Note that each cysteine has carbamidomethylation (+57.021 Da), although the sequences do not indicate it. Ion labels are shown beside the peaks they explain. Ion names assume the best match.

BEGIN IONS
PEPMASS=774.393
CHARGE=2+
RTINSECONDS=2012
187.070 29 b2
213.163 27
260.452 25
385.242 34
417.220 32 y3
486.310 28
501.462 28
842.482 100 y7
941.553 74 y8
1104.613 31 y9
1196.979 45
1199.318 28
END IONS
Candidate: GEEQYVQALINQR
Confidence: 90%
Mods: none
Monoisotopic mass: 1546.7740 Da
Intensity explained: 55%
Backbone bonds with an ion: 5 of 12
Neutral mass: 1546.771 Da
Residues the ladder does not order: G1-E2, E3-Q4, Q7-I10, N11-R13

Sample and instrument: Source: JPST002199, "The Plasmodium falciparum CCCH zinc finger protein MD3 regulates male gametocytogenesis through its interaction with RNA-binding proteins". Cleaved with trypsin. The fragments were produced by HCD.